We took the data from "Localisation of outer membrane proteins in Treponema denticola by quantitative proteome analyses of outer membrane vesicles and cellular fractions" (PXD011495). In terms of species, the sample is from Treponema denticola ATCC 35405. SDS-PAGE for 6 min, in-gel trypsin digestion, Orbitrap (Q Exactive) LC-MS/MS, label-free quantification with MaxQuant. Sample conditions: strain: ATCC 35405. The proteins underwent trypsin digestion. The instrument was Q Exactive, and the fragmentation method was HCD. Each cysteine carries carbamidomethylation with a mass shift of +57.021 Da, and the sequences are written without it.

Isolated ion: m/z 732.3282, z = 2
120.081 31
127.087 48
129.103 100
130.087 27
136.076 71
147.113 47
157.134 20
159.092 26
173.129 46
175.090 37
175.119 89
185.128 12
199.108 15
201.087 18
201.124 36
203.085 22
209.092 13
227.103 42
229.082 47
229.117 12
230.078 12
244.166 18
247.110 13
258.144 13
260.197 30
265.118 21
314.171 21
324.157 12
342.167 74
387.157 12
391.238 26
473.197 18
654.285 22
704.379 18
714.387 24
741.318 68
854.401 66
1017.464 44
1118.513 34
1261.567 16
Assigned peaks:
175.119  y1
654.285  y5
741.318  y6
854.401  y7
1017.464  y8
1118.513  y9
1261.567  y10
203.085  b2
175.090  a2
136.076  Y immonium
Suggested sequence: AME(me)TYLSSYNDR
Assignment confidence: 90%
Elemental formula: C62H94N16O23S
Theoretical neutral mass: 1462.6398 Da
Precursor mass error: +1.4 ppm
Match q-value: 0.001
Protein match: Uncharacterized protein (TDE_1642, Q73M67)
Neutral mass: 1462.642 Da